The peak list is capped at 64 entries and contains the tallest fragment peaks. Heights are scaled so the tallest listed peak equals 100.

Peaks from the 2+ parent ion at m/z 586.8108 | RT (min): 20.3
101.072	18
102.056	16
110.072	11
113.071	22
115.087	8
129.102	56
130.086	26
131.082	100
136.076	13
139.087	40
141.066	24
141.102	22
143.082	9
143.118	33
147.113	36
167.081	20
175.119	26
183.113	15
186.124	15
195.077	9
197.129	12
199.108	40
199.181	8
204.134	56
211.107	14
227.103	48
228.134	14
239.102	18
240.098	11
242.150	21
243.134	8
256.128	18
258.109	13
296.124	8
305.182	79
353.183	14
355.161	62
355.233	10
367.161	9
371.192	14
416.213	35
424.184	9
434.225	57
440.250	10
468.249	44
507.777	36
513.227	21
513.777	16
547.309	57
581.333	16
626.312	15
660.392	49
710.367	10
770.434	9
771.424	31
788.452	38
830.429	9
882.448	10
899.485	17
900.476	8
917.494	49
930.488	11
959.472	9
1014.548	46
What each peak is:
- y1, 147.113
- y2, 204.134
- y3, 305.182
- y4, 434.225
- y5, 547.309
- y6, 660.392
- y7, 788.452
- y8, 917.494
- y9, 1014.548
- y9^2, 507.777
- b2, 256.128
- b4, 513.227
- b5, 626.312
- y1-H2O, 129.102
- y1-NH3, 130.086
- y2-H2O, 186.124
- y4-H2O, 416.213
- y7-H2O, 770.434
- y7-NH3, 771.424
- y8-H2O, 899.485
- b3-H2O, 367.161
- a1, 131.082
- a2, 228.134
- PE-CO internal, 199.108
- PE internal, 227.103
- EQ-H2O internal, 240.098
- QL internal, 242.150
- IE internal, 243.134
- EQ internal, 258.109
- EQL-H2O internal, 353.183
- PEQ internal, 355.161
- QLI internal, 355.233
- EQL internal, 371.192
- PEQL internal, 468.249
- PEQLI internal, 581.333
- PEQLIE internal, 710.367
- Imm-Q, 101.072
- Imm-E, 102.056
Top hit: (cam)-TPEQLIETGK
Assignment confidence: favoured
Close rivals: none
Neutral mass: 1171.607 Da

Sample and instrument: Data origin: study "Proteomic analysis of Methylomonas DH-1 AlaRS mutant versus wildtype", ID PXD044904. The biological source of the sample is Methylomonas sp. Conditions of this sample: strain: DH-1; material: cells; medium: nitrate mineral salts medium with 20% methane. Digestion protease: trypsin. The instrument was Q Exactive Plus, and the fragmentation method was HCD.